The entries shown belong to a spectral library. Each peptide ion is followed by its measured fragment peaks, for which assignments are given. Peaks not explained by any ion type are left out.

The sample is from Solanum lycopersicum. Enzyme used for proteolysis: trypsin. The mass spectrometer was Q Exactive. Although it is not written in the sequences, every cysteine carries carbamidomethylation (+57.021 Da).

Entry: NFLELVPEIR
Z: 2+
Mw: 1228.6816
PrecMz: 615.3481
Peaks
120.081 / 52.6 "Imm-F"
175.118 / 22.2 "y1"
215.139 / 4.8 "int LE-CO"
234.124 / 100.0 "a2"
243.134 / 18.7 "int LE"
245.093 / 4.9 "b2-NH3"
262.118 / 38.8 "b2"
271.178 / 4.9 "y2-NH3"
288.203 / 30.2 "y2"
375.204 / 36.4 "b3"
497.271 / 17.9 "y4-NH3"
504.243 / 5.5 "b4"
514.298 / 50.3 "y4"
613.367 / 38.8 "y5"
726.452 / 59.4 "y6"
855.493 / 95.7 "y7"
968.583 / 81.3 "y8"
Estimated probability: 0.99

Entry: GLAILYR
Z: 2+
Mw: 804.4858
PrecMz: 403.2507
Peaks
136.076 / 6.2 "Imm-Y"
143.118 / 100.0 "a2"
158.092 / 7.5 "y1-NH3"
171.113 / 32.6 "b2"
175.119 / 42.6 "y1"
242.149 / 6.9 "b3"
321.158 / 11.3 "y2-NH3"
451.266 / 53.6 "y3"
564.352 / 21.4 "y4"
635.387 / 79.5 "y5"
Estimated probability: 0.98

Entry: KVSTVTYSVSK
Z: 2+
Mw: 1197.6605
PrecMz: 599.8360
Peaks
129.102 / 100.0 "y1-H2O"
130.086 / 7.1 "y1-NH3"
136.076 / 32.7 "Imm-Y"
147.113 / 20.7 "y1"
234.146 / 18.9 "y2"
684.359 / 11.9 "y6"
971.506 / 33.4 "y9"
1070.580 / 6.9 "y10"
Estimated probability: 0.99

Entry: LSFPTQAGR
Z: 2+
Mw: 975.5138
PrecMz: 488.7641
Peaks
120.081 / 100.0 "Imm-F"
129.066 / 5.1 "int AG"
158.092 / 3.7 "y1-NH3"
171.112 / 5.1 "int PT-CO"
173.129 / 25.0 "a2"
175.119 / 14.8 "y1"
183.113 / 9.1 "b2-H2O"
199.108 / 4.9 "int PT"
200.103 / 8.7 "int QA"
201.123 / 19.4 "b2"
217.135 / 4.4 "int FP-CO"
245.128 / 5.2 "int FP"
303.177 / 8.4 "y3"
315.172 / 32.5 "y6^2"
330.181 / 3.9 "b3-H2O"
388.705 / 6.1 "y7^2"
431.236 / 12.7 "y4"
532.284 / 26.2 "y5"
611.324 / 6.2 "y6-H2O"
629.337 / 97.1 "y6"
776.403 / 16.6 "y7"
863.435 / 19.8 "y8"
Estimated probability: 0.99

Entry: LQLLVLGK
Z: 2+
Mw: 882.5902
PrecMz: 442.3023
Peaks
129.102 / 32.4 "y1-H2O"
185.165 / 10.3 "int LV-CO"
199.180 / 8.8 "int LL-CO"
204.135 / 84.6 "y2"
213.160 / 15.4 "int LV"
214.155 / 9.5 "a2"
225.124 / 18.2 "b2-NH3"
227.175 / 56.7 "int LL"
242.151 / 68.5 "b2"
317.219 / 100.0 "y3"
326.244 / 50.9 "int LLV"
355.235 / 18.1 "b3"
416.287 / 48.1 "y4"
529.370 / 33.7 "y5"
642.455 / 51.6 "y6"
753.494 / 10.4 "y7-NH3"
Estimated probability: 0.99